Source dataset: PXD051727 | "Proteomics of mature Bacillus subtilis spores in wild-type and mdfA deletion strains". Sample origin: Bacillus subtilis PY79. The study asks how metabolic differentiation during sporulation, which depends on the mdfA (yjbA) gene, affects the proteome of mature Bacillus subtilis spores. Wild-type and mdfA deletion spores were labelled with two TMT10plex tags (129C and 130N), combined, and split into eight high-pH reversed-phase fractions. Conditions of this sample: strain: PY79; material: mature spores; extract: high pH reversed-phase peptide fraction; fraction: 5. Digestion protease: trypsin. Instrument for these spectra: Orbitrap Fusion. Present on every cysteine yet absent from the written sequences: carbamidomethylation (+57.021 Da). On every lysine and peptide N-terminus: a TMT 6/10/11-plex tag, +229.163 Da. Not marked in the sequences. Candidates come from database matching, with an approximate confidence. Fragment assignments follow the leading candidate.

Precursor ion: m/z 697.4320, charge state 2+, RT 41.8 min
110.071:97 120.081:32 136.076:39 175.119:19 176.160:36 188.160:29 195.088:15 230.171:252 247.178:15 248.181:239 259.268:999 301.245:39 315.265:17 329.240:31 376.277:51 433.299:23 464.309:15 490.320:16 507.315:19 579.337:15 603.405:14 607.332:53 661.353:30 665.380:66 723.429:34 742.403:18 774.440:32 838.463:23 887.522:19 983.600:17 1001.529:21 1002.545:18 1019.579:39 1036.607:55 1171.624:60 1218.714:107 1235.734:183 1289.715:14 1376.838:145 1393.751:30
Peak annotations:
376.277 → y_1 +K
490.320 → y_2 +N
603.405 → y_3 +I
661.353 → b_3-NH3
774.440 → b_4-NH3
887.522 → b_5-NH3
136.076 → immonium Y
230.171 → cleaved tag
Shortlist:
- YRELINK (prob. 90%)
Modified residues: only the fixed ones | Elemental formula: C58[13C]8H110N14[15N]2O16 | Theoretical neutral mass: 1392.8495 Da | Precursor error: -0.0 ppm | Backbone bonds with an ion: 3 of 6 | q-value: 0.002